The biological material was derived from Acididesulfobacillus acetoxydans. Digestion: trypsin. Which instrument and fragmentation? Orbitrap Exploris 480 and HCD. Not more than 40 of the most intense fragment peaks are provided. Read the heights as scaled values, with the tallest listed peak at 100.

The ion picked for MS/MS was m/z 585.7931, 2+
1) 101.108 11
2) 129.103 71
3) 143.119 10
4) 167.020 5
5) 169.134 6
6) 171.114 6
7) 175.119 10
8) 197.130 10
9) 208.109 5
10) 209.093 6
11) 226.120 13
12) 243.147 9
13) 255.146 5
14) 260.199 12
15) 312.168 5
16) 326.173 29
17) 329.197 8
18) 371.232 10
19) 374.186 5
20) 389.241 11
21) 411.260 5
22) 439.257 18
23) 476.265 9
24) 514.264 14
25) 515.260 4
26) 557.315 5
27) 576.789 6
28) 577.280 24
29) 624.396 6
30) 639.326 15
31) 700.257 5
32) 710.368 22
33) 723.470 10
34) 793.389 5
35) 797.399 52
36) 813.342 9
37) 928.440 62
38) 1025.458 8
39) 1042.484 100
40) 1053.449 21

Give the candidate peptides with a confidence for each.
KNMSAYFGPR
Assignment confidence: 99%
Alternatives: n/a

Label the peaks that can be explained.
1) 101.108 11 [a1]
2) 129.103 71 [unknown]
3) 143.119 10 [unknown]
4) 167.020 5 [unknown]
5) 169.134 6 [unknown]
6) 171.114 6 [unknown]
7) 175.119 10 [y1]
8) 197.130 10 [unknown]
9) 208.109 5 [unknown]
10) 209.093 6 [unknown]
11) 226.120 13 [b2-NH3]
12) 243.147 9 [b2]
13) 255.146 5 [y2-NH3]
14) 260.199 12 [unknown]
15) 312.168 5 [y3-NH3]
16) 326.173 29 [unknown]
17) 329.197 8 [y3]
18) 371.232 10 [unknown]
19) 374.186 5 [b3]
20) 389.241 11 [unknown]
21) 411.260 5 [unknown]
22) 439.257 18 [unknown]
23) 476.265 9 [y4]
24) 514.264 14 [unknown]
25) 515.260 4 [unknown]
26) 557.315 5 [unknown]
27) 576.789 6 [parent-H2O 2+]
28) 577.280 24 [parent-NH3 2+]
29) 624.396 6 [unknown]
30) 639.326 15 [y5]
31) 700.257 5 [unknown]
32) 710.368 22 [y6]
33) 723.470 10 [unknown]
34) 793.389 5 [unknown]
35) 797.399 52 [y7]
36) 813.342 9 [unknown]
37) 928.440 62 [y8]
38) 1025.458 8 [y9-NH3]
39) 1042.484 100 [y9]
40) 1053.449 21 [unknown]

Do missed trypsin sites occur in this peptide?
1, on the C-terminal side of K1.

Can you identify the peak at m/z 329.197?
The peak at m/z 329.197 is y3: the last 3 residues (GPR), charge 1+.

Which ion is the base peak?
The annotation at m/z 1042.484 is y9, which stands for the last 9 residues (NMSAYFGPR), charge 1+.

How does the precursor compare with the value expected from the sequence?
With a calculated m/z of 585.7899, the error comes to +5.5 ppm.